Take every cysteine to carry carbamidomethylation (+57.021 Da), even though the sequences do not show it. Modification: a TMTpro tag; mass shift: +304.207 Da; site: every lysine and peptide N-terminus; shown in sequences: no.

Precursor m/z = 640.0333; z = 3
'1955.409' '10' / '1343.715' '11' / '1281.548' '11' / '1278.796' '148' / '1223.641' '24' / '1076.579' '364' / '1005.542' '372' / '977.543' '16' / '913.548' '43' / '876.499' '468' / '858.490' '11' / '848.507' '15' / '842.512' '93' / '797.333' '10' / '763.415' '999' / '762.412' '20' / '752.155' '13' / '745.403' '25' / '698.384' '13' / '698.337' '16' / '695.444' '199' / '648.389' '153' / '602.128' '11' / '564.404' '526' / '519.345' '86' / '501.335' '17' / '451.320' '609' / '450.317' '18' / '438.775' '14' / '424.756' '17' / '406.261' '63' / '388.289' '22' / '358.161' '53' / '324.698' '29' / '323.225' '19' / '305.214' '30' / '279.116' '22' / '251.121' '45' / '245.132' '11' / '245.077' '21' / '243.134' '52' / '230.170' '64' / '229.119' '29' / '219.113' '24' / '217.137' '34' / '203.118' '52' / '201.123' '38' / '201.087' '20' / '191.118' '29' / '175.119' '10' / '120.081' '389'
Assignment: TLEDLEAFMLK, probability 0.99
Backbone bonds with an ion: 10 of 10 | Protein's organism: Python bivittatus | Residues the ladder does not order: none
Assigned peaks: 120.08 (imm(F)); 191.12 (internal-AF-CO); 201.09 (internal-EA); 201.12 (internal-DL-CO); 217.14 (internal-ML-CO); 219.11 (internal-AF); 229.12 (internal-DL); 243.13 (internal-LE); 245.08 (internal-ED); 245.13 (internal-ML); 251.12 (internal-FM-CO); 279.12 (internal-FM); 305.21 (intact tag); 358.16 (internal-LED); 406.26 (b1); 451.32 (y1); 501.34 (b2-H2O); 519.35 (b2); 564.40 (y2); 648.39 (b3); 695.44 (y3); 745.40 (b4-H2O); 763.42 (b4); 842.51 (y4); 848.51 (a5); 858.49 (b5-H2O); 876.50 (b5); 913.55 (y5); 977.54 (a6); 1005.54 (b6); 1076.58 (b7); 1223.64 (b8)

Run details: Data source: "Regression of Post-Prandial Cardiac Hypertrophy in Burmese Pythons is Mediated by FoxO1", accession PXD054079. Biological source: Python bivittatus. Conditions of this sample: material: heart ventricle tissue; mixed: pooled feeding timepoints (TMT multiplex). Protease for the digest: trypsin. Analysis was carried out on Q Exactive HF-X. Multiply charged fragments may be listed at their singly charged m/z, since the data were charge-deconvoluted.